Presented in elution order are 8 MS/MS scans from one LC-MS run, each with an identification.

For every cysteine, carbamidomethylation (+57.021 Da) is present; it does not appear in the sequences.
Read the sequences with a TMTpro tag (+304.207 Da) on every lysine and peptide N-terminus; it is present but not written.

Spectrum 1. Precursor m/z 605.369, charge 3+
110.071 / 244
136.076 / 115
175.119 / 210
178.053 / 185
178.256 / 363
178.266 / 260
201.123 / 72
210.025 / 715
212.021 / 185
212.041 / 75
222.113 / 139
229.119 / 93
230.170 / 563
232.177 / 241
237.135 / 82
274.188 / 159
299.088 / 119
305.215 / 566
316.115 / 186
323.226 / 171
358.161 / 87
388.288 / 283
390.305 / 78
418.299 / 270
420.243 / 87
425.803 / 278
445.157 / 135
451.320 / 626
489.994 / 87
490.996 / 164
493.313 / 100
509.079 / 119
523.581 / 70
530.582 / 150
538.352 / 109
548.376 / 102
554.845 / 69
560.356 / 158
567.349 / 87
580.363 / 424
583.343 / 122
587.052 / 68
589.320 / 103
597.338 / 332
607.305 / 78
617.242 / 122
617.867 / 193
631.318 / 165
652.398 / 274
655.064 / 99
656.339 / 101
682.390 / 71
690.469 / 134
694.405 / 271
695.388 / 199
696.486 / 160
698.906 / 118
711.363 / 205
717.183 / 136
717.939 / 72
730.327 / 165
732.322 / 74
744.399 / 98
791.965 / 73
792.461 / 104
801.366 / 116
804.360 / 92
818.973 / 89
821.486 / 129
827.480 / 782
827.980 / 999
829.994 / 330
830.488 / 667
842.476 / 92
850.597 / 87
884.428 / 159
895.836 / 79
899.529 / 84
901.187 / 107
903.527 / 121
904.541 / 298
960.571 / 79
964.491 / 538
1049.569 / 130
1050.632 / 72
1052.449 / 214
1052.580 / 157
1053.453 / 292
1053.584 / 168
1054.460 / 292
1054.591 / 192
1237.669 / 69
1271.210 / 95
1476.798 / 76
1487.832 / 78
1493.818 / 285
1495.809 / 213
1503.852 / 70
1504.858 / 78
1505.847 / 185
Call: IKPGDDEK, probability 0.95
Formula: C62[13C]21H139N13[15N]6O24
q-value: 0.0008
Neutral mass: 1813.085 Da
Marked peaks: 305.215 = whole tag, 390.305 = a1, 418.299 = b1, 425.803 = b2++, 451.320 = y1, 560.356 = b5++, 580.363 = y2, 617.867 = b6++, 682.390 = b7++, 695.388 = y3, 698.906 = y7++, 850.597 = b2, 964.491 = y6

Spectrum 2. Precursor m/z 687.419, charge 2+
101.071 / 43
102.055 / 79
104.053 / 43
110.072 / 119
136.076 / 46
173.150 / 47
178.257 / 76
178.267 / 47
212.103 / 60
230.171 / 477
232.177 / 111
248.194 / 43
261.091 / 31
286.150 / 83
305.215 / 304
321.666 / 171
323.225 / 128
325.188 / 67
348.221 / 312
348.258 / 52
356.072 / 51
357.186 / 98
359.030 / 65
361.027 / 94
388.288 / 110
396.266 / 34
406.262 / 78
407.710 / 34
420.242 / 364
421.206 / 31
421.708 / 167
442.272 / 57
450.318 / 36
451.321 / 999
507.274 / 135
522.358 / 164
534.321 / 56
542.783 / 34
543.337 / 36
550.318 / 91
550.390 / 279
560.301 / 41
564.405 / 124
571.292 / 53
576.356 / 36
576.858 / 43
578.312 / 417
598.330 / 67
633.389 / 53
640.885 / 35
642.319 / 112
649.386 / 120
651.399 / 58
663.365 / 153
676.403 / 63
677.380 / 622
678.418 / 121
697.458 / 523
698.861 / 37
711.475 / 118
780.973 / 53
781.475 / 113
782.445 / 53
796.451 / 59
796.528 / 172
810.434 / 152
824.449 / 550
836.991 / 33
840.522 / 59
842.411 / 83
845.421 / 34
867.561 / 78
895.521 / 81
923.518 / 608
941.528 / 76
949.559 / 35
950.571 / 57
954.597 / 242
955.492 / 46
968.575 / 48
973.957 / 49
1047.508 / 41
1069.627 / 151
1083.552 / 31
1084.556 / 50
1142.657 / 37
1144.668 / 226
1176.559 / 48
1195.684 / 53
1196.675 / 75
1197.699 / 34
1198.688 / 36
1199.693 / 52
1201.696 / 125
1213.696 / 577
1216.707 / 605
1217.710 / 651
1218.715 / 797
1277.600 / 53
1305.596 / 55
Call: DSAVFVK, probability 0.99
Formula: C51[13C]14H106N10[15N]4O17
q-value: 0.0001
Neutral mass: 1372.823 Da
Marked peaks: 305.215 = whole tag, 420.242 = b1, 451.321 = y1, 507.274 = b2, 550.318 = a3, 550.390 = y2, 560.301 = b3-H2O, 578.312 = b3, 649.386 = a4, 677.380 = b4, 678.418 = p-H2O++, 697.458 = y3, 796.451 = a5, 796.528 = y4, 824.449 = b5, 867.561 = y5, 895.521 = a6, 923.518 = b6, 954.597 = y6

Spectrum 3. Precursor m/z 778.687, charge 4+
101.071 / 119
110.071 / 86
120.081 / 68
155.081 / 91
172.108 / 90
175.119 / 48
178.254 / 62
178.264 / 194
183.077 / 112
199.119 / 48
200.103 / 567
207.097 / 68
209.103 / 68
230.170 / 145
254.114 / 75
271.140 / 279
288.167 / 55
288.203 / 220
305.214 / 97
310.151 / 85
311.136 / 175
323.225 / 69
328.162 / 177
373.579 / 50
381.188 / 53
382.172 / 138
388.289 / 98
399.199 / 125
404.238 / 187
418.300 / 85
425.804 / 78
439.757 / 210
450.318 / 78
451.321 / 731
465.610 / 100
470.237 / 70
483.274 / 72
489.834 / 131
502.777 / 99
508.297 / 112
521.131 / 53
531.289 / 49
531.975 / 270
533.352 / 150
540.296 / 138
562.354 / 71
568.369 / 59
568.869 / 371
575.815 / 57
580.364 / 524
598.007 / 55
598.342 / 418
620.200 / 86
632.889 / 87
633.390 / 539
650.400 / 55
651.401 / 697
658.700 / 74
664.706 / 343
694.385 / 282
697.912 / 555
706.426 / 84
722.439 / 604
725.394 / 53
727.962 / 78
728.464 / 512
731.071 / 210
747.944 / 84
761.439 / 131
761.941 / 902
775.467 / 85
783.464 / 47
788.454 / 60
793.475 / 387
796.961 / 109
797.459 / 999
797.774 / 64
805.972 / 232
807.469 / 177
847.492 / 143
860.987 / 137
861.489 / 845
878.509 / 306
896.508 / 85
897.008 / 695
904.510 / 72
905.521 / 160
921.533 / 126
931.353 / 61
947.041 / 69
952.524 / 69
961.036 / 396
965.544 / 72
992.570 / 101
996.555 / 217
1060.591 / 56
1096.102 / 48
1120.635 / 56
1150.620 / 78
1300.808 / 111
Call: LKQSAEEQAQAQAQAQAAAEK, probability 0.99
Formula: C114[13C]21H226N32[15N]6O44
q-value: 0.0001
Neutral mass: 3110.719 Da
Marked peaks: 101.071 = imm(Q), 172.108 = int(QA-CO), 200.103 = int(QA), 271.140 = int(AQA), 305.214 = whole tag, 328.162 = int(QAQ), 399.199 = int(QAQA), 418.300 = b1, 425.804 = b2++, 451.321 = y1, 489.834 = b3++, 533.352 = b4++, 562.354 = y2-H2O, 568.869 = b5++, 580.364 = y2, 633.390 = b6++, 651.401 = y3, 697.912 = b7++, 722.439 = y4, 761.941 = b8++, 775.467 = y5-H2O, 788.454 = b9-H2O++, 793.475 = y5, 797.459 = b9++, 861.489 = b10++, 897.008 = b11++, 904.510 = y6-NH3, 921.533 = y6, 952.524 = b12-NH3++, 961.036 = b12++, 992.570 = y7, 996.555 = b13++, 1060.591 = b14++, 1096.102 = b15++, 1120.635 = y8

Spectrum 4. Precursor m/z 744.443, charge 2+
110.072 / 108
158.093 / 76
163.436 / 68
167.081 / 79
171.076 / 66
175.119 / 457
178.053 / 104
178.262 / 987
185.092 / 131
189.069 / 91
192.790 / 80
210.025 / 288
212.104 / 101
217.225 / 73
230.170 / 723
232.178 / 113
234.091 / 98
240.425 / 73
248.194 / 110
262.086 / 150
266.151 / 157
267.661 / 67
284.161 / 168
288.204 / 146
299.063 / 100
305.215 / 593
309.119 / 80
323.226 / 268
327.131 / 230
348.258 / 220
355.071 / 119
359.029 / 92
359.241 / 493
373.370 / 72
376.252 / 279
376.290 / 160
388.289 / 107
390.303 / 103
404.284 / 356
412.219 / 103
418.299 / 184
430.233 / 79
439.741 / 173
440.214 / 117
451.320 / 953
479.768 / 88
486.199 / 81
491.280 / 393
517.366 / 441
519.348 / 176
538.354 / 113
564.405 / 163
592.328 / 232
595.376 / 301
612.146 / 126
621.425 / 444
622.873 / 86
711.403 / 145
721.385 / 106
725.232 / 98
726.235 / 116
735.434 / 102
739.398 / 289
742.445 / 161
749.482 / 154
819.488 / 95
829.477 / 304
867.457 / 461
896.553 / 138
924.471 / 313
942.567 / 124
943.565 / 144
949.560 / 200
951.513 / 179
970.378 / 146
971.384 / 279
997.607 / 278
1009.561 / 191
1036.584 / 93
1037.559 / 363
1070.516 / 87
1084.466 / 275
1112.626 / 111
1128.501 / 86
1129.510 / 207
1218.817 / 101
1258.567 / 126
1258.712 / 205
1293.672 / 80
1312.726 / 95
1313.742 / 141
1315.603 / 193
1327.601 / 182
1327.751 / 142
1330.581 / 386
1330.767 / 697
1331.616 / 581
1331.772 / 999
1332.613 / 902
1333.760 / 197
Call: ADTFQGLK, probability 0.99
Formula: C55[13C]14H112N12[15N]4O19
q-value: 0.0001
Neutral mass: 1486.871 Da
Marked peaks: 305.215 = whole tag, 348.258 = a1, 376.252 = b1, 451.320 = y1, 491.280 = b2, 564.405 = y2, 592.328 = b3, 621.425 = y3, 711.403 = a4, 721.385 = b4-H2O, 735.434 = p-H2O++, 739.398 = b4, 749.482 = y4, 867.457 = b5, 896.553 = y5, 924.471 = b6, 997.607 = y6, 1009.561 = a7, 1037.559 = b7, 1112.626 = y7

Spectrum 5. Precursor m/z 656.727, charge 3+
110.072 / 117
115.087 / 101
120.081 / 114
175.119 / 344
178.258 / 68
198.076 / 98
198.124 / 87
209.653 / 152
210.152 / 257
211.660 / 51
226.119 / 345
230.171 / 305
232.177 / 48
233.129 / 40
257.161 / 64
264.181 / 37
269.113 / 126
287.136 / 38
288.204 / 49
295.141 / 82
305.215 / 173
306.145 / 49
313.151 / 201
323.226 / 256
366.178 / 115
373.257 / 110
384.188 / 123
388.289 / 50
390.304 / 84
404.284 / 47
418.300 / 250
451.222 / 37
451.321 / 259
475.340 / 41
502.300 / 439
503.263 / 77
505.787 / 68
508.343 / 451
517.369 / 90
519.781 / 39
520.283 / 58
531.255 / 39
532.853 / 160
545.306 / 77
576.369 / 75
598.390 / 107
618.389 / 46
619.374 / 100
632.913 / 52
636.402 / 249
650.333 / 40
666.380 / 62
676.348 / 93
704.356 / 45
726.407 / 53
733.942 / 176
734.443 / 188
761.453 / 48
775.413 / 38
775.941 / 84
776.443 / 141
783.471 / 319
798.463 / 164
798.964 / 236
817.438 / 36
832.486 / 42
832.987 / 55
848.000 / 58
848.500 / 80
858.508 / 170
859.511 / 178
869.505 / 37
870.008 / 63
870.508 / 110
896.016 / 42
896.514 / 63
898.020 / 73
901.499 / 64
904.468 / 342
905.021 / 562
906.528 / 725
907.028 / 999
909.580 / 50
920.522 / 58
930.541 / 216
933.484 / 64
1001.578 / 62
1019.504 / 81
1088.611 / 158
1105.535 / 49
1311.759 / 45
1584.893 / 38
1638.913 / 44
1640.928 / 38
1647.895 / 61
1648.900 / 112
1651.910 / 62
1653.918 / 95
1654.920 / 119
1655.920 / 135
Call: IVKDSLSDEVVR, probability 0.99
Formula: C74[13C]14H152N18[15N]4O27
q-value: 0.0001
Neutral mass: 1967.159 Da
Marked peaks: 175.119 = y1, 257.161 = y2-NH3, 305.215 = whole tag, 373.257 = y3, 390.304 = a1, 418.300 = b1, 475.340 = b3++, 502.300 = y4, 517.369 = b2, 532.853 = b4++, 576.369 = b5++, 632.913 = b6++, 704.356 = y6, 726.407 = y10++, 733.942 = b8++, 734.443 = int(VKDS), 775.941 = y11++, 776.443 = y11++ 13C, 798.463 = b9++, 798.964 = b9++ 13C, 817.438 = y7, 848.000 = b10++, 848.500 = b10++ 13C, 904.468 = y8, 1019.504 = y9

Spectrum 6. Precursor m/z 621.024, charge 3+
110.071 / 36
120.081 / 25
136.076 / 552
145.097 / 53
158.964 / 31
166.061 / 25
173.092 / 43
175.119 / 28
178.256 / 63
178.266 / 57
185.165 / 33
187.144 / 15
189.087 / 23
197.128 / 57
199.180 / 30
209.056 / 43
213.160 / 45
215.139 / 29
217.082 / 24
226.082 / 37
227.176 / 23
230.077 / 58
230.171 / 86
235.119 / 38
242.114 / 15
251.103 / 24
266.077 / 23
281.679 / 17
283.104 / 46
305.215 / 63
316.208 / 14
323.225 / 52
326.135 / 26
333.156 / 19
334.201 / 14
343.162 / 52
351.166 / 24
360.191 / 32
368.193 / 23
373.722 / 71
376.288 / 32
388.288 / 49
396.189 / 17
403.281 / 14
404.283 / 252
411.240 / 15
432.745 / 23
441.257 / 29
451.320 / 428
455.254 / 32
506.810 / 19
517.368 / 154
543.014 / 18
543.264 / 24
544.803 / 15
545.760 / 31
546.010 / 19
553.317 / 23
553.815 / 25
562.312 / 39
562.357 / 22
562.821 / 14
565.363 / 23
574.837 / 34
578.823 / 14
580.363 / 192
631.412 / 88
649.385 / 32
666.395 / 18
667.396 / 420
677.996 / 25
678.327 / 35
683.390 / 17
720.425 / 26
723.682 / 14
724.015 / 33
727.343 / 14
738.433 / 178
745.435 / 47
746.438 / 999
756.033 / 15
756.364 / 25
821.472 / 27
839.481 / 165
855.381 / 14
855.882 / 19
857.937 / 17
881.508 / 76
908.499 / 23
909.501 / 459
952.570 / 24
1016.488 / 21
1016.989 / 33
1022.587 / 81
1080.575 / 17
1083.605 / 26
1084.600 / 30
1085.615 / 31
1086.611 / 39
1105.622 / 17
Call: VINDYLTASEK, probability 0.99
Formula: C71[13C]14H139N15[15N]4O26
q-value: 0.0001
Neutral mass: 1860.050 Da
Marked peaks: 136.076 = imm(Y), 145.097 = int(TA-CO), 173.092 = int(TA), 187.144 = int(LT-CO), 189.087 = int(SE-CO), 197.128 = int(LT-H2O), 215.139 = int(LT), 217.082 = int(SE), 230.077 = int(ND), 281.679 = y2-H2O++, 305.215 = whole tag, 334.201 = y3++, 343.162 = int(IND), 376.288 = a1, 404.283 = b1, 411.240 = y5-H2O++, 451.320 = y1, 517.368 = b2, 562.357 = y2-H2O, 580.363 = y2, 631.412 = b3, 649.385 = y3-H2O, 667.396 = y3, 720.425 = y4-H2O, 738.433 = y4, 746.438 = b4, 821.472 = y5-H2O, 839.481 = y5, 881.508 = a5, 909.501 = b5, 952.570 = y6, 1022.587 = b6, 1105.622 = b7-H2O

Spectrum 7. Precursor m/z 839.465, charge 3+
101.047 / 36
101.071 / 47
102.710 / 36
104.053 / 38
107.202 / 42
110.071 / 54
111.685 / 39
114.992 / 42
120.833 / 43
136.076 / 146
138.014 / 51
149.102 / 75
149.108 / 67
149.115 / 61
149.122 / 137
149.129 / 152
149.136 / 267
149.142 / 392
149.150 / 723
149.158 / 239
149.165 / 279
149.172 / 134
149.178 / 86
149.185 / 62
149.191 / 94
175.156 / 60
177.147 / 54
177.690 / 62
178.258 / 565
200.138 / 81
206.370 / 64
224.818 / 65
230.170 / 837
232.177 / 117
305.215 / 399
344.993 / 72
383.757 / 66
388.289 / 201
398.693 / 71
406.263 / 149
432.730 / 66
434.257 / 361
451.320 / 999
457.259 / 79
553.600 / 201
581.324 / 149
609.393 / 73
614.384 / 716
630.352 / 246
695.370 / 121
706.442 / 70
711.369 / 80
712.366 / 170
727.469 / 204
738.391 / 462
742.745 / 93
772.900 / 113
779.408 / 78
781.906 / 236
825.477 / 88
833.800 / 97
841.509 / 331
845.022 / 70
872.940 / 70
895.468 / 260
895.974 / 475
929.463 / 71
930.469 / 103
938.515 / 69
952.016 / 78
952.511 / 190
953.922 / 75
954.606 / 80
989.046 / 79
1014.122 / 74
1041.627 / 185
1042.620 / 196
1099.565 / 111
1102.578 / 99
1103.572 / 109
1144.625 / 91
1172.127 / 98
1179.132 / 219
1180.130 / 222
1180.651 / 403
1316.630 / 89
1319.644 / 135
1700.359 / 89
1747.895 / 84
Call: EFMKDTDSINLYK, probability 0.90
Formula: C95[13C]21H185N19[15N]6O33S
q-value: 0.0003
Neutral mass: 2515.373 Da
Marked peaks: 104.053 = imm(M), 136.076 = imm(Y), 305.215 = whole tag, 406.263 = a1, 434.257 = b1, 451.320 = y1, 581.324 = b2, 614.384 = y2, 630.352 = b5++, 712.366 = b3, 727.469 = y3, 738.391 = b7++, 772.900 = b8-H2O++, 781.906 = b8++, 833.800 = p-NH3+++, 841.509 = y4, 895.468 = b10++, 895.974 = b10++ 13C, 952.016 = b11++, 1041.627 = y6

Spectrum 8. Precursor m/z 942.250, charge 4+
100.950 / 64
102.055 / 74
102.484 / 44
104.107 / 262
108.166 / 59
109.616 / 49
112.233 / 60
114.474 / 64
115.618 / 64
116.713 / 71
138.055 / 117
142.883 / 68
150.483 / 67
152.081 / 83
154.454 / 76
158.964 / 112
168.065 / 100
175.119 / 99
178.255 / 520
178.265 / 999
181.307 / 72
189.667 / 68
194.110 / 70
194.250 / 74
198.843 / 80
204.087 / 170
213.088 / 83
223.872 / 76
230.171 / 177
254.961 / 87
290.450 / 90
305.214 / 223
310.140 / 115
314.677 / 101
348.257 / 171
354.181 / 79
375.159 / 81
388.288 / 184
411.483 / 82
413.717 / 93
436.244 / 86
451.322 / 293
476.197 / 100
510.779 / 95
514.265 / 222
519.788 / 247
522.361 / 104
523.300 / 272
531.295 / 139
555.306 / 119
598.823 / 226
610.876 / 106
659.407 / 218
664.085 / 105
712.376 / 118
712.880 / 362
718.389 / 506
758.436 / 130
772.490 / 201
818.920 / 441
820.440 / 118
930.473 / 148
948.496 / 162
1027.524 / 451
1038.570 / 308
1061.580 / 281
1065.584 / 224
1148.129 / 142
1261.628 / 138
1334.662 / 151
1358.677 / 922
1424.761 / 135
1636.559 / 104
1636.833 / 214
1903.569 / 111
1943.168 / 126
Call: RYLWDASVEPDPEKIPSFPPDLGFPER, probability 0.99
Formula: C163[13C]14H263N37[15N]4O49
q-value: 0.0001
Neutral mass: 3764.971 Da
Marked peaks: 102.055 = imm(E), 175.119 = y1, 305.214 = whole tag, 310.140 = int(PDP), 510.779 = b5-H2O++, 514.265 = y9++, 519.788 = b5++, 555.306 = b6++, 598.823 = b7++, 659.407 = int(PEK), 712.880 = b9++, 718.389 = y6, 772.490 = int(PEKI), 818.920 = b11++, 930.473 = y8, 948.496 = y23+++, 1027.524 = y9, 1038.570 = b5, 1065.584 = y16++, 1148.129 = b14++, 1261.628 = y11, 1358.677 = y12, 1424.761 = b9, 1636.833 = b11

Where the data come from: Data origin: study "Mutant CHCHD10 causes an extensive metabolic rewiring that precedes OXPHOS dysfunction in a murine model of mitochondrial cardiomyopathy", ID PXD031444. Sample: Mus musculus. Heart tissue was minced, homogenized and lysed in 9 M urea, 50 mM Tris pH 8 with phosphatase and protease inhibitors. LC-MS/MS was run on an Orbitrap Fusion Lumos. The protein sample was treated with trypsin for digestion. MS instrument: Orbitrap Fusion Lumos | fragmentation: HCD.